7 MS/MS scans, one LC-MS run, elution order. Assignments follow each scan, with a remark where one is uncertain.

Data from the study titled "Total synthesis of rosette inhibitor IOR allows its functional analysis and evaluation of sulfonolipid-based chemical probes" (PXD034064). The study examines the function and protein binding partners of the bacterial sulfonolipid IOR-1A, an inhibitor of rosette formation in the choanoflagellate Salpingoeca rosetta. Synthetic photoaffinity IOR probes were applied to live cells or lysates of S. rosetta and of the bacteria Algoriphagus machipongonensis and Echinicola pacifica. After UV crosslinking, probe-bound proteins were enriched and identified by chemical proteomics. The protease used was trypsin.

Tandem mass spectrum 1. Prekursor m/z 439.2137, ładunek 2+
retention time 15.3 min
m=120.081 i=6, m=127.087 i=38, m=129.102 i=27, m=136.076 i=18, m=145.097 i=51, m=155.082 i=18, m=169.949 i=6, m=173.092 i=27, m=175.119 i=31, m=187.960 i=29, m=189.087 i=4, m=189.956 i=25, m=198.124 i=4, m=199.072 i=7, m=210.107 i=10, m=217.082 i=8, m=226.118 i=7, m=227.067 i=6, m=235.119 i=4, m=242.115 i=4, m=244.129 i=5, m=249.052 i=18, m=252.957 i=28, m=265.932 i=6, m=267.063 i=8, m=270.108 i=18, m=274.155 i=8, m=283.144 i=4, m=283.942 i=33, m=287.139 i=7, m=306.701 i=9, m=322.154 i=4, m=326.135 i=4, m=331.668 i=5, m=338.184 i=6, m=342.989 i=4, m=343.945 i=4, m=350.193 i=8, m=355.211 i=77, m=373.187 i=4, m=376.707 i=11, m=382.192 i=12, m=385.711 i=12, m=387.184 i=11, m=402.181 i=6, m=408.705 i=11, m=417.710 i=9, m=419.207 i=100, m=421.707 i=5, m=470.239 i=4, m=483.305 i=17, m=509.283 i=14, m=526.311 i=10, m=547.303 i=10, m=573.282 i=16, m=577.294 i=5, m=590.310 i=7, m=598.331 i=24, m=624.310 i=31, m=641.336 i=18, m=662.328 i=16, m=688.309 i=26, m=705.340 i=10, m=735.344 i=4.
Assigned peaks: -
Candidates, best first: no peptide assigned

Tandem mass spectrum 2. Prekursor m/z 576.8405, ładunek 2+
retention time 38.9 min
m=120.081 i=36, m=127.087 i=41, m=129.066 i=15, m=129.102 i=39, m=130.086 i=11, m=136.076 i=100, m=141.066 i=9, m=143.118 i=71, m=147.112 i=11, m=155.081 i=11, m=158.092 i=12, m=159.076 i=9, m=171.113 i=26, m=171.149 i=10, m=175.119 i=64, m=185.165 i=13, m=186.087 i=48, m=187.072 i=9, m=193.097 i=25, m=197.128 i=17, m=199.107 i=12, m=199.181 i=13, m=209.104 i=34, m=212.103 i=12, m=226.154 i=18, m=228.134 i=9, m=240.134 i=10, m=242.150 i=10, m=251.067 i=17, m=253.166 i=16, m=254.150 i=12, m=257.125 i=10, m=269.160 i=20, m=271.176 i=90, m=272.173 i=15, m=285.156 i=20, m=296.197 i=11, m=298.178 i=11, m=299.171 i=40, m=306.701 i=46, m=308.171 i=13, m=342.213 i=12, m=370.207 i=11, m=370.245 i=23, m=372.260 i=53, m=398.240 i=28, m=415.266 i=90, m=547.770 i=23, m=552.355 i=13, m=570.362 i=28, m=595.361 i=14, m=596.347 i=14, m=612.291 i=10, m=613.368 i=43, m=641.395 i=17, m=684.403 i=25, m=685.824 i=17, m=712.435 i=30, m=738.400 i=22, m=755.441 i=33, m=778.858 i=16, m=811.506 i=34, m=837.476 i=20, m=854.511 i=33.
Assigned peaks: 129.066 (b2) | 129.102 (y1-H2O) | 130.086 (y1-NH3) | 147.112 (y1) | 158.092 (a3) | 186.087 (b3) | 240.134 (int(AAP)) | 242.150 (int(AGI)) | 271.176 (a4) | 299.171 (b4) | 370.207 (int(TPK[+43.0058])) | 370.245 (a5) | 398.240 (b5) | 415.266 (y3) | 595.361 (y5-H2O) | 613.368 (y5) | 684.403 (y6) | 755.441 (y7) | 837.476 (y8-NH3) | 854.511 (y8)
Candidates, best first:
* GAGIVAAPTPK[+43.0058]K (prob. 90%)
Molecular formula: C51H89N15O15
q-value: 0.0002

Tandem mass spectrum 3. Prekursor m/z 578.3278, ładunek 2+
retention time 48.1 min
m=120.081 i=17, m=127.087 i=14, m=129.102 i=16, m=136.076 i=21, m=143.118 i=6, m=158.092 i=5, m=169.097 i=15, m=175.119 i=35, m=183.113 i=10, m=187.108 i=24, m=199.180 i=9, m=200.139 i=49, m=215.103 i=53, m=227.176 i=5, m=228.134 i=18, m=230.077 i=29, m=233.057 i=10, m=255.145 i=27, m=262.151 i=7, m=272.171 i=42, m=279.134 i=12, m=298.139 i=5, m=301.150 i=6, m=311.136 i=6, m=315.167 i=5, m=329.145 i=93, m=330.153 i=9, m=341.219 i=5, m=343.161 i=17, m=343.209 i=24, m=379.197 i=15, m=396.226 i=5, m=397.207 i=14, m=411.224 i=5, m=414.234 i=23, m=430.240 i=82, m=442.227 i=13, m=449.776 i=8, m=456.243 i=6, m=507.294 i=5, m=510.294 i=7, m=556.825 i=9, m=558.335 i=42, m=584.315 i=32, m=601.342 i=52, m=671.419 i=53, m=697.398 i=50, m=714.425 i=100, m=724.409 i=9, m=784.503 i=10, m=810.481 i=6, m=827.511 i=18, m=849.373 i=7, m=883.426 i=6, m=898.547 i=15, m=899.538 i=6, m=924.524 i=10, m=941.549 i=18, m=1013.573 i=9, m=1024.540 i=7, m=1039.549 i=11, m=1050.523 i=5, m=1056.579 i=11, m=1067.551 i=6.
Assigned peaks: 158.092 (y1-NH3) | 169.097 (int(AP)) | 175.119 (y1) | 187.108 (a2) | 199.180 (int(IL-CO)) | 200.139 (int(NI-CO)) | 215.103 (b2) | 227.176 (int(IL)) | 228.134 (int(NI)) | 230.077 (int(DN)) | 255.145 (y2-NH3) | 272.171 (y2) | 301.150 (a3) | 311.136 (b3-H2O) | 329.145 (b3) | 341.219 (int(NIL)) | 343.161 (int(DNI)) | 343.209 (y3) | 414.234 (a4) | 430.240 (y4) | 442.227 (b4) | 456.243 (int(DNIL)) | 584.315 (y5-NH3) | 601.342 (y5) | 697.398 (y6-NH3) | 714.425 (y6) | 810.481 (y7-NH3) | 827.511 (y7) | 924.524 (y8-NH3) | 941.549 (y8) | 1039.549 (y9-NH3) | 1056.579 (y9)
Candidates, best first:
* VDNILK[+43.0058]SAPR (prob. 90%)
Molecular formula: C49H86N16O16
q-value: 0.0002

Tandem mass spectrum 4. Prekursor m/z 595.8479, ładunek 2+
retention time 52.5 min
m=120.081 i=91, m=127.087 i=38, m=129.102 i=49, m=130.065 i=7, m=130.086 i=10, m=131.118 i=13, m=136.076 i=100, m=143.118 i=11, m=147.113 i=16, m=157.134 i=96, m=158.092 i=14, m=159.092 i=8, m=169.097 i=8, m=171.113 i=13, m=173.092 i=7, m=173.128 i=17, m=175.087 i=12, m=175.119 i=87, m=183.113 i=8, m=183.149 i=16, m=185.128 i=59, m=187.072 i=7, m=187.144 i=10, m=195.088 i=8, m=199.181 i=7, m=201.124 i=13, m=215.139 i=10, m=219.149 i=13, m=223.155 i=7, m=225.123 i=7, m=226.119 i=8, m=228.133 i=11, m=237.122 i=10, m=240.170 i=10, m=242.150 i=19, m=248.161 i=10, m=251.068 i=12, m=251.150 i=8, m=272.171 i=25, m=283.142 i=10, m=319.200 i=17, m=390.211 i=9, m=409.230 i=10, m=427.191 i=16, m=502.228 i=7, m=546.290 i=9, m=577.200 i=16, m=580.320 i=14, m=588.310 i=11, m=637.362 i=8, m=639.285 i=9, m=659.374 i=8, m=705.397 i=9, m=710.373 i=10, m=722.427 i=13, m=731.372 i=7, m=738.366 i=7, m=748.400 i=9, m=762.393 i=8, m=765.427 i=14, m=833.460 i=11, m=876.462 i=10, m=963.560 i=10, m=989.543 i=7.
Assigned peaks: 120.081 (Imm-F) | 129.102 (y1-H2O) | 130.086 (y1-NH3) | 147.113 (y1) | 157.134 (a2) | 185.128 (b2) | 248.161 (y2) | 319.200 (y3) | 390.211 (int(FK[+43.0058]A)) | 637.362 (y5) | 748.400 (y6-NH3) | 765.427 (y6) | 876.462 (y7-NH3) | 989.543 (y8-NH3)
Candidates, best first:
* AILQQFK[+43.0058]ATK (prob. 90%)
Molecular formula: C54H91N15O15
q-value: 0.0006

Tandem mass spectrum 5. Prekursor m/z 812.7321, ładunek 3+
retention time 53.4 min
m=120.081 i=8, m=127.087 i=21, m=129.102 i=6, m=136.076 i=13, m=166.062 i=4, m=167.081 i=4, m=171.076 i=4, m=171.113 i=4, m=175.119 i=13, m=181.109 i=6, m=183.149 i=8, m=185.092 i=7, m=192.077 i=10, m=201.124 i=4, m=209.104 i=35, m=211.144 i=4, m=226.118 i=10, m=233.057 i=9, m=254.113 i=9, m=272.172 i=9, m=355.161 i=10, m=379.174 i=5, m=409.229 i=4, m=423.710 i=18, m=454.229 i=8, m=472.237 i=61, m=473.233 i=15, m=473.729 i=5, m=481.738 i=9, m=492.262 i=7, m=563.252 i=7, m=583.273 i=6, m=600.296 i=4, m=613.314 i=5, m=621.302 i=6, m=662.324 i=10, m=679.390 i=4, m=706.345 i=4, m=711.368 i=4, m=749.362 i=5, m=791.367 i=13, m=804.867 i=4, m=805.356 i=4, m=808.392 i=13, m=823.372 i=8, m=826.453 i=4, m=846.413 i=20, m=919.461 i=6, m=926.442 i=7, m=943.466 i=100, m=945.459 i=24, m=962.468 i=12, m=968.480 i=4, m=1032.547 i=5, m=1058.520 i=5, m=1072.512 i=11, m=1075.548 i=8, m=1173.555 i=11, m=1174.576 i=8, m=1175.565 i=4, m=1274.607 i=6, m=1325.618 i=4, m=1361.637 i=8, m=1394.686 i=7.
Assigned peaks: 175.119 (y1) | 181.109 (a2) | 201.124 (int(LS)) | 209.104 (b2) | 226.118 (int(PQ)) | 355.161 (int(PQE)) | 379.174 (y3) | 423.710 (y7++) | 454.229 (int(PQEV)) | 472.237 (y8++) | 481.738 (b8++) | 492.262 (y4) | 563.252 (b5) | 583.273 (int(PQEVE)) | 621.302 (y5) | 662.324 (b6) | 749.362 (y6) | 791.367 (b7) | 846.413 (y7) | 926.442 (y8-NH3) | 943.466 (y8) | 962.468 (b8) | 1058.520 (b9-NH3) | 1072.512 (y9) | 1075.548 (b9) | 1173.555 (y10) | 1274.607 (y11) | 1361.637 (y12)
Candidates, best first:
* AHPQEVEK[+43.0058]LSTTEPPQELCTR (prob. 40%)
* none of these (prob. 60%)

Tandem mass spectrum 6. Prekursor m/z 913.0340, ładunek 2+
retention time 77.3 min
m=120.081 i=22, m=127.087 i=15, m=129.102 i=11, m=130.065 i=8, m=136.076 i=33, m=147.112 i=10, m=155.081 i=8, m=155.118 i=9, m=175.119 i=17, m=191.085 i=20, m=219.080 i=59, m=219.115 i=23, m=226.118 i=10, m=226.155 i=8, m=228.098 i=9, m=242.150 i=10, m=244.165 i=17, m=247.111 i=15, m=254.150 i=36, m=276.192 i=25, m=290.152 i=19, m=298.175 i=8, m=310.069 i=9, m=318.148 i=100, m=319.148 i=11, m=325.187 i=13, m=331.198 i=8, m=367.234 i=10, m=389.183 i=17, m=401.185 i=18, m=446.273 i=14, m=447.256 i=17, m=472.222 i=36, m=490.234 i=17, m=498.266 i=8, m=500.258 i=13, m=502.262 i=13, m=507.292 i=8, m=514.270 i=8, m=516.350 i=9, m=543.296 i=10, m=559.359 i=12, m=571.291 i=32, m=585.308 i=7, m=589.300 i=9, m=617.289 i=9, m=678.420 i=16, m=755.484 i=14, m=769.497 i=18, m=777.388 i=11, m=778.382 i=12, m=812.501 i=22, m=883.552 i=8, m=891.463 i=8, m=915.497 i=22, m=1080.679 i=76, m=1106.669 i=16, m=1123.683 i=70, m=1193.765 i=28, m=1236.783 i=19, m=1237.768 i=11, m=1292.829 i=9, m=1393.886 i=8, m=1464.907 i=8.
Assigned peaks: 129.102 (y1-H2O) | 147.112 (y1) | 155.081 (b2-CH4SO) | 191.085 (a2) | 219.080 (b2) | 242.150 (int(AVA)) | 254.150 (b3-CH4SO) | 290.152 (a3) | 318.148 (b3) | 325.187 (b4-CH4SO) | 367.234 (int(LGPV)) | 389.183 (b4) | 446.273 (y4) | 472.222 (b5-H2O) | 490.234 (b5) | 559.359 (y5) | 571.291 (b6-H2O) | 589.300 (b6) | 755.484 (y7) | 812.501 (y8) | 1106.669 (y11-NH3) | 1123.683 (y11) | 1236.783 (y12)
Candidates, best first:
* M[+15.9949]AVATVLPTLGPVLGK[+43.0058]AK (prob. 85%)
* none of these (prob. 15%)
Molecular formula: C82H145N21O23S
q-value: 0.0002

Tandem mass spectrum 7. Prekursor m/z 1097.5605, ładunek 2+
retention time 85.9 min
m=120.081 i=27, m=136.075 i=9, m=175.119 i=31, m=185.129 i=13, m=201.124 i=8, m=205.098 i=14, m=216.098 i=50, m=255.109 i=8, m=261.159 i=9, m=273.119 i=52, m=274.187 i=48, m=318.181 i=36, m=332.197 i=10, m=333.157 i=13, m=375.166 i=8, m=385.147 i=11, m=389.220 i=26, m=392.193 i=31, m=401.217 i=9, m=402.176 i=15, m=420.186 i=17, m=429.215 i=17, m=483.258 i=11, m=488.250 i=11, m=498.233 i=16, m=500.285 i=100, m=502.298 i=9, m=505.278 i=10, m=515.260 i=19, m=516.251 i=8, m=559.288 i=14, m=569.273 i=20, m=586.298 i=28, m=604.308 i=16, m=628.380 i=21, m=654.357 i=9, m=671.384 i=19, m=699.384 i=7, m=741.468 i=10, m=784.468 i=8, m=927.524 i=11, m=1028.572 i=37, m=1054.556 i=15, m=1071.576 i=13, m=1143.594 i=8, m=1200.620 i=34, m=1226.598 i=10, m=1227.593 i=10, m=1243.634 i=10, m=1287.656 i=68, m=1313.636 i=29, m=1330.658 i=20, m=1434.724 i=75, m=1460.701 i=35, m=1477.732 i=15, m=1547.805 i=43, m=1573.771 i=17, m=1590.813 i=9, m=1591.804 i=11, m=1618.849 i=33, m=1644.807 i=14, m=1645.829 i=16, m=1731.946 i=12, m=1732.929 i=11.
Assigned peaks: -
Candidates, best first: unknown